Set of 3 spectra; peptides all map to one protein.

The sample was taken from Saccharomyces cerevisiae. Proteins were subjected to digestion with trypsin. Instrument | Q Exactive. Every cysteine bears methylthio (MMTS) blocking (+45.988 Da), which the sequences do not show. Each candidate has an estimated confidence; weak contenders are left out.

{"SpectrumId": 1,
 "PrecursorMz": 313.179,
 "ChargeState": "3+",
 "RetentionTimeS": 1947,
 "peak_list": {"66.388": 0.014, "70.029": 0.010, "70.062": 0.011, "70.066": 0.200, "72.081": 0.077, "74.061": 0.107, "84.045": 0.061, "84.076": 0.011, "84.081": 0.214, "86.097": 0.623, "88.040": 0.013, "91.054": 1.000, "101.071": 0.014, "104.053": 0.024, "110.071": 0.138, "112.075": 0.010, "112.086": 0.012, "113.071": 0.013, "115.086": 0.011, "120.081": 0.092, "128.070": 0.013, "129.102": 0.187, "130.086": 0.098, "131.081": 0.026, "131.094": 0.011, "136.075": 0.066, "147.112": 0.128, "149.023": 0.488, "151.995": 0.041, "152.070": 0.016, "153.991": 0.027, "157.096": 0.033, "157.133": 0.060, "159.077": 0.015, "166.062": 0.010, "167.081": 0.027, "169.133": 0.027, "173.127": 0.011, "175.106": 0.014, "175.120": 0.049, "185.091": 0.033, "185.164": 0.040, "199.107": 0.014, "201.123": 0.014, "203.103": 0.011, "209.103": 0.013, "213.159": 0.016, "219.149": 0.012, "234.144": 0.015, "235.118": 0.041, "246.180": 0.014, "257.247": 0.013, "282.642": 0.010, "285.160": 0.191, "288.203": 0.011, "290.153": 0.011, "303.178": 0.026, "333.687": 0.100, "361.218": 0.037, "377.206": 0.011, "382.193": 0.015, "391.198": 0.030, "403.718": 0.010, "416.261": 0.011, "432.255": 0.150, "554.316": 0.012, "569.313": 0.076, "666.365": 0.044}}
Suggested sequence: LASPHASVR
Posterior probability: 99%
Close rivals: none in contention
Matched peaks:
mz,ion
70.066,imm P
72.081,imm V
86.097,imm L/I
110.071,imm H
112.086,imm R-17
157.133,a2
175.120,y1
285.160,y5(2+)
333.687,y6(2+)
361.218,y3
377.206,y7(2+)
403.718,y8-18(2+)
432.255,y4
569.313,y5
666.365,y6

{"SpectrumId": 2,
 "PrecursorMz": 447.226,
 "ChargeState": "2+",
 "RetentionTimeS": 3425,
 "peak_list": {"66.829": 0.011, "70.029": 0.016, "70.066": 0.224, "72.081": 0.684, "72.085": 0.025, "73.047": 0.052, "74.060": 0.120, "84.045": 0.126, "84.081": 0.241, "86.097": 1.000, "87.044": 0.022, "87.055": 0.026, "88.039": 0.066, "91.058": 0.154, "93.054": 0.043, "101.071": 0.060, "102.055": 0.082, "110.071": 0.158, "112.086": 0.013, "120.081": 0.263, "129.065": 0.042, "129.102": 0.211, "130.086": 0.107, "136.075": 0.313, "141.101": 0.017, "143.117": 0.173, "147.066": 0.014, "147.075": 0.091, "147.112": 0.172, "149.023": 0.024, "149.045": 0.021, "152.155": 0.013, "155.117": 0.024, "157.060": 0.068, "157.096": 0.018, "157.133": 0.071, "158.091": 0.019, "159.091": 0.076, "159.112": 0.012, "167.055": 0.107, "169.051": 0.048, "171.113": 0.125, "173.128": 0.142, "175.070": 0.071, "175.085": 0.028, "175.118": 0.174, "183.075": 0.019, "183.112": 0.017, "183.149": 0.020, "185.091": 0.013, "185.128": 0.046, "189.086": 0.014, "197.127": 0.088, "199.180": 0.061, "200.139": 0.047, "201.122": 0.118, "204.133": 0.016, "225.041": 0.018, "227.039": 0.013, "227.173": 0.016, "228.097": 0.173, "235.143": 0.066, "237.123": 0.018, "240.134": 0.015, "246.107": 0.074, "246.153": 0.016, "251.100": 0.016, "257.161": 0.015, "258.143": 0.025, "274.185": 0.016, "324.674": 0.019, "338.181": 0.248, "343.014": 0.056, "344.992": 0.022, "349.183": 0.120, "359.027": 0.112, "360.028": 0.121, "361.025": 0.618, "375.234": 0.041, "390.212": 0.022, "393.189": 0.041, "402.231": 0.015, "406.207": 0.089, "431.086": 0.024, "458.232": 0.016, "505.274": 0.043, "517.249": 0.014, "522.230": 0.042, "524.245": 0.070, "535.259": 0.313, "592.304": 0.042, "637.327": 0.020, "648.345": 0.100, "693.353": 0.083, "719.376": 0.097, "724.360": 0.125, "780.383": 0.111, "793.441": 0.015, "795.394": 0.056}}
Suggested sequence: SSALWSSR
Posterior probability: 99%
Close rivals: none in contention
Matched peaks:
mz,ion
86.097,imm L/I
112.086,imm R-17
147.075,a2
157.060,b2-18
158.091,y1-17
159.091,imm W
175.070,b2
175.118,y1
228.097,b3-18
246.107,b3
324.674,y5(2+)
349.183,y3
517.249,y4-18
535.259,y4
648.345,y5
719.376,y6

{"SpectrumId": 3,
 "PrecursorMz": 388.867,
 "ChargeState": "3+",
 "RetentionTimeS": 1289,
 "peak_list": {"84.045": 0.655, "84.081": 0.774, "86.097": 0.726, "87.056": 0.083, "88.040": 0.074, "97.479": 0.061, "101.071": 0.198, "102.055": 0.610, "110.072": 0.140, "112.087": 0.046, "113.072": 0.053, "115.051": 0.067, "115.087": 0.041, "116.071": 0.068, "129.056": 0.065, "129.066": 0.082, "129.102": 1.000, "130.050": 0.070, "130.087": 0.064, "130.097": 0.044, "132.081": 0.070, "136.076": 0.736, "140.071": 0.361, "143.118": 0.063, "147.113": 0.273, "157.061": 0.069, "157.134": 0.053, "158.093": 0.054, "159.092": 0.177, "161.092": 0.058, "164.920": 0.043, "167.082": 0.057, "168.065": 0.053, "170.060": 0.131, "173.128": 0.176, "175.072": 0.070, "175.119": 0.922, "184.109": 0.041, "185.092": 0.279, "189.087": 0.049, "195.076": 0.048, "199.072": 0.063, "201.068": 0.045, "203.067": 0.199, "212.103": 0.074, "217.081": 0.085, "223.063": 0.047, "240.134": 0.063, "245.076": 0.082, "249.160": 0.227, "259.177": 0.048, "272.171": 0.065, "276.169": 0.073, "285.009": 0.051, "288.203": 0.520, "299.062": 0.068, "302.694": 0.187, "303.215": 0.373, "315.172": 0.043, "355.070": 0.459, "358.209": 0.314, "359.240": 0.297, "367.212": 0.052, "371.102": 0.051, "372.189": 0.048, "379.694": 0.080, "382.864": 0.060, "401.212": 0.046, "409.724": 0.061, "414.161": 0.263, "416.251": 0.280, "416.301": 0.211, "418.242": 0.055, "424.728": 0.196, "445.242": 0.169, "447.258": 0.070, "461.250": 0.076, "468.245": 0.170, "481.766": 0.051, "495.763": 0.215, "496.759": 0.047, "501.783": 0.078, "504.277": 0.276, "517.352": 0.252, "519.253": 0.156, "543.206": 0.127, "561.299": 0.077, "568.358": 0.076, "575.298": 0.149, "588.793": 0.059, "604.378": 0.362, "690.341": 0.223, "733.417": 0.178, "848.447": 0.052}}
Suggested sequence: QTSDESTIKR
Posterior probability: 99%
Close rivals: none in contention
Matched peaks:
mz,ion
84.045,imm E-18
84.081,imm K-17
86.097,imm L/I
88.040,imm D
101.071,a1
102.055,imm E
112.087,imm R-17
158.093,y1-17
175.119,y1
212.103,b2-18
259.177,y4(2+)
302.694,y5(2+)
303.215,y2
358.209,y6-18(2+)
367.212,y6(2+)
382.864,prec-18(3+)
414.161,b4-18
416.301,y3
424.728,y7(2+)
468.245,y8(2+)
517.352,y4
543.206,b5-18
604.378,y5
733.417,y6
848.447,y7

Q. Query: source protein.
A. Proteasome component ECM29 (ECM29, P38737).